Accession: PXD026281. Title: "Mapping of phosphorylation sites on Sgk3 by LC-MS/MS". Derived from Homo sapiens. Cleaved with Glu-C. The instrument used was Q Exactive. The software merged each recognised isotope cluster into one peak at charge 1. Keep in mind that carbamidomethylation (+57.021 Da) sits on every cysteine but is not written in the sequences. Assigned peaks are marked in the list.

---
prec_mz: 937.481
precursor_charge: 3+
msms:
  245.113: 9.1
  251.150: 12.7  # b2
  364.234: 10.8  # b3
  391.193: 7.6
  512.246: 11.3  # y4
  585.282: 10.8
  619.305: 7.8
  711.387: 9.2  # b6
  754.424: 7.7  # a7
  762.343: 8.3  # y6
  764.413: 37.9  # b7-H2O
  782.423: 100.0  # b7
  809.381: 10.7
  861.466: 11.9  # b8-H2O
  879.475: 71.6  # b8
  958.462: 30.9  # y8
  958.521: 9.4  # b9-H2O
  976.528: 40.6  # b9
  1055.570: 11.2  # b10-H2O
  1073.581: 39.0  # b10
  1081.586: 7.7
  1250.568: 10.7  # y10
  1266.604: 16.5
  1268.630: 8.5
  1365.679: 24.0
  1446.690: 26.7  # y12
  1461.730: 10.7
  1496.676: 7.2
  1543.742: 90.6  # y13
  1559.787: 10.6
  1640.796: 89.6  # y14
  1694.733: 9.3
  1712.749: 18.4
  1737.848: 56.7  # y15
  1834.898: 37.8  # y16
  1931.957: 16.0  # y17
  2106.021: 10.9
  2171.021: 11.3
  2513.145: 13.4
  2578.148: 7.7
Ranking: {"LHLVM(+15.99)TAPPPPPPPVYEPVSYHVQE": "98%"}
PTMs: oxidation on M5
Calculated mass: 2809.4149 Da
Intensity explained: 79%
Cleavages seen: 14 of 24
Order not fixed by the main ion series: L1-H2, V4-T6, P14-V15, Y16-E17, P18-V19, S20-Y21, H22-E25